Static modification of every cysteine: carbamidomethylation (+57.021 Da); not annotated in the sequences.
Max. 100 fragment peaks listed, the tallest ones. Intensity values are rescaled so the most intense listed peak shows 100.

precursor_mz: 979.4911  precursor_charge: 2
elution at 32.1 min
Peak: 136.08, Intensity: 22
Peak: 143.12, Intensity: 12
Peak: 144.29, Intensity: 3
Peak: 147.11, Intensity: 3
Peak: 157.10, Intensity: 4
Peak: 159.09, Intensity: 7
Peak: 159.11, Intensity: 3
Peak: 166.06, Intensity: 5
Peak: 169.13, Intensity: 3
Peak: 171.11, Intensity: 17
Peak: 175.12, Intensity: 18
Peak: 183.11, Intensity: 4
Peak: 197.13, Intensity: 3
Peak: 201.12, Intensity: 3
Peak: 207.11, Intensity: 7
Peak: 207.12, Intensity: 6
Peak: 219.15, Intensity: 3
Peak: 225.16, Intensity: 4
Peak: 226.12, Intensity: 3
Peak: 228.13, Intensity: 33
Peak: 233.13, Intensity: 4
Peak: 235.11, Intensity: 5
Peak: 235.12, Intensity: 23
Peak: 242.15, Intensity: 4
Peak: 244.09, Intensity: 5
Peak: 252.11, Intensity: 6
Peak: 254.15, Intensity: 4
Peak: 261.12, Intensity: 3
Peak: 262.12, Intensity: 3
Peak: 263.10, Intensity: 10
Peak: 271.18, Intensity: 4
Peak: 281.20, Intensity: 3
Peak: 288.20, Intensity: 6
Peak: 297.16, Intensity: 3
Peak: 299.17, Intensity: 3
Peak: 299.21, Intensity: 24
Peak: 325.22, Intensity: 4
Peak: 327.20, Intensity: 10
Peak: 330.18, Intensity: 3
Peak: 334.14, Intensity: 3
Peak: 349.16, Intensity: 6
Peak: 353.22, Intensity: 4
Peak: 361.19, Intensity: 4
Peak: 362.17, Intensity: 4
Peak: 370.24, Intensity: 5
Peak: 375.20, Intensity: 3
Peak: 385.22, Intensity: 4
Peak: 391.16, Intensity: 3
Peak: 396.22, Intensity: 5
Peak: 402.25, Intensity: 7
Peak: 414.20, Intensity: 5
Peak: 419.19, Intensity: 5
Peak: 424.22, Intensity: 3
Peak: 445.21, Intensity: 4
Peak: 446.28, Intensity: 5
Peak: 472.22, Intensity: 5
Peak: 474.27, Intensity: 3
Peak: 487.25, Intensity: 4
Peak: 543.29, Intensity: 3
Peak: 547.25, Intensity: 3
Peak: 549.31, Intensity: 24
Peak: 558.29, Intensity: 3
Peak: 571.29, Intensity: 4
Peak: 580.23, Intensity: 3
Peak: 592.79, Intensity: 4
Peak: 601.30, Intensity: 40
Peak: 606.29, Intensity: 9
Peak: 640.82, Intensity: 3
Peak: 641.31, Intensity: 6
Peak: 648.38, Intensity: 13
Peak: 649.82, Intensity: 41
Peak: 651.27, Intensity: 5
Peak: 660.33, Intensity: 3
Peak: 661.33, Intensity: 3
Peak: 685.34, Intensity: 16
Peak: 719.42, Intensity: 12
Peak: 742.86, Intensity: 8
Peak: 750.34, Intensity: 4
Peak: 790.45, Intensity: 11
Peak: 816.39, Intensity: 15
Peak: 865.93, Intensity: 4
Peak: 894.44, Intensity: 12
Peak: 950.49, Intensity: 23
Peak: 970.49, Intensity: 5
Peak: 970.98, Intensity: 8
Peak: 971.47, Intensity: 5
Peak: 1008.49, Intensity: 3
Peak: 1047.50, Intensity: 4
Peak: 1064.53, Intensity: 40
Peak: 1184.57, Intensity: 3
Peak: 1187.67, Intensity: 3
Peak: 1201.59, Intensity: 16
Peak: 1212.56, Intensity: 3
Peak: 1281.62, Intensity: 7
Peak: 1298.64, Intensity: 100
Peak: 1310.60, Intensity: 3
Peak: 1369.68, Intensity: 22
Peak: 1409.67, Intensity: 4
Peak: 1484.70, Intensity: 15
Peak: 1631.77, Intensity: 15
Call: GLGVFDAPHNCAAVFNLR
P(correct): 99%
Elemental formula: C87H132N26O24S; Monoisotopic mass: 1956.9629 Da; Share of listed intensity explained: 78%; Measured neutral mass: 1956.968 Da; Residues the ladder does not order: G1-L2
Matched peaks: 1298.64 = y11+ | 649.82 = y11++ | 1064.53 = y9+ | 601.30 = y10++ | 228.13 = b3+ | 299.21 = a4+ | 549.31 = y4+ | 950.49 = y8+ | 235.12 = int PH | 1369.68 = y12+ | 175.12 = y1+ | 171.11 = b2+ | 685.34 = y12++ | 1201.59 = y10+ | 816.39 = y14++ | 1484.70 = y13+ | 1631.77 = y14+ | 648.38 = y5+ | 719.42 = y6+ | 143.12 = a2+ | 790.45 = y7+ | 263.10 = int FD | 327.20 = b4+ | 970.98 = precursor-NH3++ | 742.86 = y13++ | 402.25 = y3+ | 1281.62 = y11-NH3+ | 252.11 = int HN | 207.12 = int PH-CO | 288.20 = y2+ | 641.31 = y11-NH3++ | 349.16 = int PHN | 446.28 = a5+ | 651.27 = int PHNCAA | 970.49 = precursor-H2O++ | 235.11 = int FD-CO | 419.19 = int GVFD | 592.79 = y10-NH3++ | 157.10 = int GV | 1047.50 = y9-NH3+ | 361.19 = int VFN | 865.93 = y15++ | 385.22 = y3-NH3+ | 242.15 = int AAV | 271.18 = y2-NH3+ | 1409.67 = b14+ | 571.29 = b6-H2O+ | 362.17 = int VFD | 375.20 = int FNL | 1310.60 = b13+ | 334.14 = int FDA | 1184.57 = y10-NH3+ | 262.12 = int FN | 1008.49 = b10+ | 660.33 = b7+ | 474.27 = b5+ | 580.23 = int PHNCA

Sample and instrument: Proteins were cut into peptides with trypsin. Instrument used: Q Exactive. Fragmentation used: HCD.